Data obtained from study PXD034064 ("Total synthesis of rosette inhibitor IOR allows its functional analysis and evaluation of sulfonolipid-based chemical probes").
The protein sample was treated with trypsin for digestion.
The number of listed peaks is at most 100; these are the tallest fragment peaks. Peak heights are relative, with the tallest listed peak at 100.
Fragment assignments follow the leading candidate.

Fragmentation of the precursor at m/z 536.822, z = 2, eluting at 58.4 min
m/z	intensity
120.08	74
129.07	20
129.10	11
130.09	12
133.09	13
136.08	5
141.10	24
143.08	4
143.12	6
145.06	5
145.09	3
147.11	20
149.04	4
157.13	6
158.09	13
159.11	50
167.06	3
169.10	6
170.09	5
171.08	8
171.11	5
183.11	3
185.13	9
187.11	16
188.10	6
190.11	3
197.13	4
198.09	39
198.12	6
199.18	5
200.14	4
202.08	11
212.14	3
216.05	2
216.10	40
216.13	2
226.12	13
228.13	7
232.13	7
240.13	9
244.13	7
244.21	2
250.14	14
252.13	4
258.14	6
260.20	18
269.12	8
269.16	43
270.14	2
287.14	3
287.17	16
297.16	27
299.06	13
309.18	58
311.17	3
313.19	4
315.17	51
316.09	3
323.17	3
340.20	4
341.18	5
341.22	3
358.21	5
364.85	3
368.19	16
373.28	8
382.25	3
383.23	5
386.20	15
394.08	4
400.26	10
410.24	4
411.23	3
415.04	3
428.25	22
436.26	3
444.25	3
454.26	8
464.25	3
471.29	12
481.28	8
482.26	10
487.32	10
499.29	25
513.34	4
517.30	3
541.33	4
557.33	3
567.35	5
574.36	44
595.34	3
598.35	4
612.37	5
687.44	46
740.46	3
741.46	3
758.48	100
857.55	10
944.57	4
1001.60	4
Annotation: 129.07 -> b2, 129.10 -> y1-H2O, 130.09 -> y1-NH3, 143.12 -> internal-VA-CO, 145.06 -> internal-GS, 147.11 -> y1, 157.13 -> internal-AL-CO, 159.11 -> internal-SV-CO, 169.10 -> internal-SV-H2O, 171.11 -> internal-VA, 185.13 -> internal-AL, 187.11 -> internal-SV, 188.10 -> a3, 198.09 -> b3-H2O, 200.14 -> internal-NL-CO, 202.08 -> internal-SN, 216.10 -> b3, 226.12 -> internal-GSV-H2O, 228.13 -> internal-NL, 240.13 -> internal-SVA-H2O, 244.13 -> internal-GSV, 258.14 -> internal-SVA, 260.20 -> y2, 287.17 -> a4, 297.16 -> b4-H2O, 315.17 -> b4, 341.22 -> internal-NLI, 358.21 -> a5, 368.19 -> b5-H2O, 373.28 -> y3, 386.20 -> b5, 428.25 -> internal-LSNL, 471.29 -> a6, 481.28 -> b6-H2O, 487.32 -> y4, 499.29 -> b6, 557.33 -> y5-NH3, 574.36 -> y5, 687.44 -> y6, 740.46 -> y7-H2O, 741.46 -> y7-NH3, 758.48 -> y7, 857.55 -> y8, 944.57 -> y9, 1001.60 -> y10
Suggested sequence: AGSVALSNLIK (99%)
Modified residues: none | Chemical formula: C47H85N13O15 | Theoretical neutral mass: 1071.6288 Da | Matched intensity: 63% | Bond coverage: 10 of 10 | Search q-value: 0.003 | Observed mass: 1071.629 Da | Cleavage: one end was not made by the enzyme